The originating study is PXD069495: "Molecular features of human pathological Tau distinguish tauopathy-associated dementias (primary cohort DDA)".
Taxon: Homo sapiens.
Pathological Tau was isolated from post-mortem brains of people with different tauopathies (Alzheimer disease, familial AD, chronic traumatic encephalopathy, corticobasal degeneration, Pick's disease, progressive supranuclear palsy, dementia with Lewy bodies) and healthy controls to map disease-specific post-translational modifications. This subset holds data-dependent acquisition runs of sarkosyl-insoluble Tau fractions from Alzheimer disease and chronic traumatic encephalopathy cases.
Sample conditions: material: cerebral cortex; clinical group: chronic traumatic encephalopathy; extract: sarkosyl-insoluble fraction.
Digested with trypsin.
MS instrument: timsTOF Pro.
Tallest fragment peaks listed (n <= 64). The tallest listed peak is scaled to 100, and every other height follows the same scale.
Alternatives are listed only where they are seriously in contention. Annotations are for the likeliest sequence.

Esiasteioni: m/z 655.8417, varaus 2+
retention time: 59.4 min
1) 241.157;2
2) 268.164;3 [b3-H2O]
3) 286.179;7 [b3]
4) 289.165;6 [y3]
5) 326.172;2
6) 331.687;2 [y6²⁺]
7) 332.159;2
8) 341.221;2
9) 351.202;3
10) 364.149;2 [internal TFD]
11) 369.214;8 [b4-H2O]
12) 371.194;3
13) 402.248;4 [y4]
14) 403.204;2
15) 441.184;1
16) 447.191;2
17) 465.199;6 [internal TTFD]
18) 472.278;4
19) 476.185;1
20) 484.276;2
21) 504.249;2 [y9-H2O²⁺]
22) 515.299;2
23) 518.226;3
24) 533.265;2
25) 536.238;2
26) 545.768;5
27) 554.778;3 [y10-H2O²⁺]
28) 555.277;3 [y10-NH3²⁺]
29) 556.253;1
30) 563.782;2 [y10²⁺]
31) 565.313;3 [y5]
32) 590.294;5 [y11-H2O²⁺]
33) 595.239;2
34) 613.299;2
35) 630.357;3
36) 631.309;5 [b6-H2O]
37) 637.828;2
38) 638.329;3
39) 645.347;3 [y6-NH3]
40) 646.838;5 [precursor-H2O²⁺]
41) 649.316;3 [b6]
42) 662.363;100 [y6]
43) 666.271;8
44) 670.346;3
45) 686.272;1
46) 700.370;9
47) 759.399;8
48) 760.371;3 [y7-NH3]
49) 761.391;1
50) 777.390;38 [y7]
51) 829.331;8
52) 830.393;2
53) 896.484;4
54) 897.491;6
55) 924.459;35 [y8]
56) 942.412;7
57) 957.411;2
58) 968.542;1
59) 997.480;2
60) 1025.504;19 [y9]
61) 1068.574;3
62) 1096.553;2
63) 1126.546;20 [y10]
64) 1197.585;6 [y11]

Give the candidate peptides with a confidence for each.
LATTFDPYLGGR, probability 0.99

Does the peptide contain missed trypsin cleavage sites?
No, none.

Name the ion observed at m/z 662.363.
The ion at m/z 662.363 is y6, corresponding to the last 6 residues (PYLGGR), charge 1+.

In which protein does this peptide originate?
Heat shock 70 kDa protein 4L (HSPA4L, O95757), residues 223 to 234.